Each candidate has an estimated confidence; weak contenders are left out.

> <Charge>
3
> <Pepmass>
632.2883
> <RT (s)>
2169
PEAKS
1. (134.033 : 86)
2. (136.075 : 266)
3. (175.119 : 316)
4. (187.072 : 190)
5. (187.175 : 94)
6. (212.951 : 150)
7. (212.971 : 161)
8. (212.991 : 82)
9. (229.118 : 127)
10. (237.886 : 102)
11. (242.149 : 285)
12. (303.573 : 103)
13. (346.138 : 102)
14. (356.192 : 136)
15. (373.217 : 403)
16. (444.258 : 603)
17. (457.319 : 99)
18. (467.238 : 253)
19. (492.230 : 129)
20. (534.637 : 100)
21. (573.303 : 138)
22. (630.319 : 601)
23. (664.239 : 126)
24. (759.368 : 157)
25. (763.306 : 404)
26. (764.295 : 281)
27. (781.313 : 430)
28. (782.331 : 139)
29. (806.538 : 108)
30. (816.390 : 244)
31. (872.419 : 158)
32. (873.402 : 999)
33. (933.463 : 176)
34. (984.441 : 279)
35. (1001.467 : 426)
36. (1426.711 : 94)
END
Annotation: 136.075 [imm Y], 175.119 [y1], 187.072 [GE internal], 242.149 [LQ internal], 346.138 [b3-H2O], 356.192 [y3-NH3], 373.217 [y3], 444.258 [y4], 492.230 [y10-H2O 2+], 573.303 [y5], 630.319 [y6], 664.239 [b6-H2O], 759.368 [y7], 763.306 [b7-H2O], 764.295 [b7-NH3], 781.313 [b7], 816.390 [y8], 873.402 [y9], 984.441 [y10-NH3], 1001.467 [y10]
ID: EAYM(+15.99)GNVLQGGEGQ(+0.98)APTR
ID confidence: confident, 99%
Precursor mass error: -5.1 ppm
Explained intensity: 76%
Backbone bonds with an ion: 10 of 17
Protein: Acetyl-CoA acetyltransferase, mitochondrial (ACAT1, Q29RZ0)
Location: 83-100
Organism: Bos taurus
Order taken from the database: E1-V7, P16-T17

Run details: The sample analysed here came from Bos taurus. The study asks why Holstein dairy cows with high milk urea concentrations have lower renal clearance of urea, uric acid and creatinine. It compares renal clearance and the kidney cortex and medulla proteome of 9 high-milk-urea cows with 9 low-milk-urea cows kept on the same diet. The sample: strain: German Holstein; material: kidney cortex and medulla; medium: total mixed ration, 15% crude protein. The digest was prepared with trypsin. The spectra were recorded on Q Exactive HF.